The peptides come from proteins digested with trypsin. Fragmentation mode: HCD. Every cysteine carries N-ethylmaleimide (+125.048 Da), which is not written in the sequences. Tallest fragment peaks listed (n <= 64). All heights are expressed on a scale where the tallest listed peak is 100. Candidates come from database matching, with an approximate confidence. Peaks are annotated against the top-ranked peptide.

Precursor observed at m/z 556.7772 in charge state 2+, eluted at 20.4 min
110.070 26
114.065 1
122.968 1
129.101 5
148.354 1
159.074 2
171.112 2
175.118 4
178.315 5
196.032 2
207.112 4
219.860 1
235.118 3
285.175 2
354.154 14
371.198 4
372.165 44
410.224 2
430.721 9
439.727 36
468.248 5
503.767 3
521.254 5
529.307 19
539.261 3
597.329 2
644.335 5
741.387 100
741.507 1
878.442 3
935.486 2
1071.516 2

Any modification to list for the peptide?
None to report.

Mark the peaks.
{"y1 +R": 175.118, "y5": 529.307, "y6 +D": 644.335, "y7 +P": 741.387, "y7^2": 371.198, "y8 +H": 878.442, "y8^2": 439.727, "y9^2 +Y": 521.254, "b3 +AYH": 372.165, "y8-H2O^2": 430.721, "b3-H2O": 354.154, "a2": 207.112, "internal VA": 171.112, "internal HP": 235.118, "imm(H)": 110.070}

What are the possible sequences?
- AYHPDSPVAR | 0.99

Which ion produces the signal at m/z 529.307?
The m/z 529.307 peak is y5, meaning the last 5 residues (SPVAR), charge 1+.

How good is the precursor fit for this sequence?
We calculate m/z 556.7778, so the error is -1.1 ppm.